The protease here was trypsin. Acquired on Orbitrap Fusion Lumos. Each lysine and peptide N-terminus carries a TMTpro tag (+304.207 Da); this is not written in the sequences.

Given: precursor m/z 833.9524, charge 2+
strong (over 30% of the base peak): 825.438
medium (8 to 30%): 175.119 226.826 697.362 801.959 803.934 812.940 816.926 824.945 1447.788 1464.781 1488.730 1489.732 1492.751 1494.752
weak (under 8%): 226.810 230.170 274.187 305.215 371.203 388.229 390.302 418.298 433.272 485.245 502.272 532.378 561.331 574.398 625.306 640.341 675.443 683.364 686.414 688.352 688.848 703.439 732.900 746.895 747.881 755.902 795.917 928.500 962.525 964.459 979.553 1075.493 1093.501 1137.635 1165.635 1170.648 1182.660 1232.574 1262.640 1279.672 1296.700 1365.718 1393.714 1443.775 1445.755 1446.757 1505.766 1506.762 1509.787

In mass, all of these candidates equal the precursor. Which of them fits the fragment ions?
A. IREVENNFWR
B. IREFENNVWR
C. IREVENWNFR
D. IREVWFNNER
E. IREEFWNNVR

Option: E; peptide: IREEFWNNVR. b and y ions with a match: 8 for A, 10 for B, 8 for C, 8 for D and 18 for E.

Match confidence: secure, 99%
Peak identities: y1 at 175.12, y2 at 274.19, y3 at 388.23, y4 at 502.27, y5 at 688.35, y7 at 964.46, y8 at 1093.50, y9(2+) at 625.31, b1 at 418.30, b2 at 574.40, b3 at 703.44, b5 at 979.55, b6 at 1165.64, b7 at 1279.67, b7(2+) at 640.34, b8 at 1393.71, b8(2+) at 697.36, b9(2+) at 746.90, y3-NH3 at 371.20, y4-NH3 at 485.25, y8-H2O at 1075.49, y9-NH3 at 1232.57, b3-NH3 at 686.41, b5-NH3 at 962.53, b7-NH3 at 1262.64, b8-NH3(2+) at 688.85, a1 at 390.30, a3 at 675.44, a6 at 1137.64, a8 at 1365.72, p-H2O(2+) at 824.95, p-NH3(2+) at 825.44, cleaved tag at 305.22